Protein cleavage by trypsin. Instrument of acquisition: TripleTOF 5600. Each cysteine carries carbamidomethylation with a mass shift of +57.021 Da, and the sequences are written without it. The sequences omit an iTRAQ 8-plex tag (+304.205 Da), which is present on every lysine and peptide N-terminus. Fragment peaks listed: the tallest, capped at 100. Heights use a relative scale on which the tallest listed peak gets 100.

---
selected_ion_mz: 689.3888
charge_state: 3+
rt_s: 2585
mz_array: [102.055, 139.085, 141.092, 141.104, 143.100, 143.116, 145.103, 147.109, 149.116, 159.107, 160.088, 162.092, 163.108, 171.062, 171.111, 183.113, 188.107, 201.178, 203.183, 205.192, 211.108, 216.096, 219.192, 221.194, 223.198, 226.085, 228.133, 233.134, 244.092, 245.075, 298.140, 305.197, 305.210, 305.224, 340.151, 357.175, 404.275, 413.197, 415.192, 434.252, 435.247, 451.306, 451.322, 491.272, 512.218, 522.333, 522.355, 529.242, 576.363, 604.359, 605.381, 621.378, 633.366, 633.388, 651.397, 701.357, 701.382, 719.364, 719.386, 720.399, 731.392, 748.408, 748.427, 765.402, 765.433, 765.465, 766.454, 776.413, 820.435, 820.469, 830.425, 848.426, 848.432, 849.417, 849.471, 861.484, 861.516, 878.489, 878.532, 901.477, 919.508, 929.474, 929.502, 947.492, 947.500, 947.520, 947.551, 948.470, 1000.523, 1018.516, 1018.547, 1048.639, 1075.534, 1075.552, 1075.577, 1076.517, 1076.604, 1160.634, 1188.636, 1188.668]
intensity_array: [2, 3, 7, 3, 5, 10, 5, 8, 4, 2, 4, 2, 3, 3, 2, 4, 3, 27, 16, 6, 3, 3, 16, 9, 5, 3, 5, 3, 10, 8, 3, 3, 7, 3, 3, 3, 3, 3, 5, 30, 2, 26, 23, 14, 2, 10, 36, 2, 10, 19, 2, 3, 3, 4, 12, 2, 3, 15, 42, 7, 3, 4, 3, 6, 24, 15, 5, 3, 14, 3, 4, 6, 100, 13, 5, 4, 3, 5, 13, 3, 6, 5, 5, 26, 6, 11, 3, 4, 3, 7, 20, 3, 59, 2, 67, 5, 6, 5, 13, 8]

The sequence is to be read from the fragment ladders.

Since the precursor at m/z 689.3888 has charge 3+, its neutral mass is 2065.145 Da.

Starting from water plus a proton (19.018), the y series reads from the C-terminus:
y1 451.322: +432.304 = K(+304.21)
y2 522.355: +71.033 = A
y3 651.397: +129.042 = E
y4 765.433: +114.036 = N
y5 878.532: +113.099 = L/I
y7 1048.639: +170.107 = a gap that fits A + V, or G + L/I (order open)
Spacing between the final y ion and MH+: 1017.51 = a gap of unknown composition

Stepping through the b ions from the N-terminus, beginning from a proton (1.007):
b1 434.252: +433.245 = E with the terminal +304.21
b2 491.272: +57.020 = G
b3 604.359: +113.087 = L/I
b4 719.386: +115.027 = D
b5 848.432: +129.046 = E
b6 947.500: +99.068 = V
b7 1018.547: +71.047 = A
b8 1075.552: +57.005 = G
b9 1188.636: +113.084 = L/I

The peptide comes out as EGLDEVAGIINEAK, calculated mass 2065.152 Da. These steps cannot tell L from I.

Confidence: 99%
Interpreted peaks: y1 451.32, y2 522.36, y3 651.40, y4 765.43, y5 878.53, y7 1048.64, b1 434.25, b2 491.27, b3 604.36, b4 719.39, b5 848.43, b6 947.50, b7 1018.55, b8 1075.55, b9 1188.64, y3-H2O 633.39, y4-NH3 748.41, y5-NH3 861.48, b4-H2O 701.38, b5-H2O 830.43, b6-H2O 929.50, b7-H2O 1000.52, a3 576.36, a5 820.44, a6 919.51, internal GL-CO 143.12, internal GL 171.11, internal NE-CO 216.10, internal IN 228.13, internal NE 244.09, internal DE 245.08, internal INE 357.18, imm. E 102.06, tag ion 305.21